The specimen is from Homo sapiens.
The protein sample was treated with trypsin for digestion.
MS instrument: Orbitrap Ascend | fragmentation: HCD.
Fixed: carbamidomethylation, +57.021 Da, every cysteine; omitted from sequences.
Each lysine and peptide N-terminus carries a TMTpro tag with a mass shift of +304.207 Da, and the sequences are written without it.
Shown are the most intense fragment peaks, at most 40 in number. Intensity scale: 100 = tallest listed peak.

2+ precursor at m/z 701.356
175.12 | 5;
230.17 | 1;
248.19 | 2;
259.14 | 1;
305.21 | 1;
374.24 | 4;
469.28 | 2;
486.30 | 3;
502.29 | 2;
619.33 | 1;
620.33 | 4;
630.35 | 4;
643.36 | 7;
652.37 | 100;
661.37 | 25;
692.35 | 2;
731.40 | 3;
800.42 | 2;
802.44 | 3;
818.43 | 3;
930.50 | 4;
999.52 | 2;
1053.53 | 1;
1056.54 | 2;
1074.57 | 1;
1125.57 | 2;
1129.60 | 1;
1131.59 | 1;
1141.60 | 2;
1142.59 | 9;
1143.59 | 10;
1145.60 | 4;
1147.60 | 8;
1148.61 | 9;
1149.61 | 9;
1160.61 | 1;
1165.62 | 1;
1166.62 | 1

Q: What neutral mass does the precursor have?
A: The value is 1400.697 Da, the product of (m/z − 1.00728) and 2.

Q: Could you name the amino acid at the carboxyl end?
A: Arginine [R].

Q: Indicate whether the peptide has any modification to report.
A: Yes. The peptide carries the following: phosphorylation on S1.

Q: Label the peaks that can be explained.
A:
precursor-H3PO4^2	652.37
y1	175.12
b4-H3PO4	630.35
y9	930.50
y4	486.30
b6-H3PO4	818.43
y7	731.40
y8	802.44
y4-NH3	469.28
precursor-H2O^2	692.35
b2-H3PO4	502.29
y2-NH3	259.14
whole tag	305.21

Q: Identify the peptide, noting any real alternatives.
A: S[Phospho]QAGSTPLTR
Reliability: 99%
Runners-up: none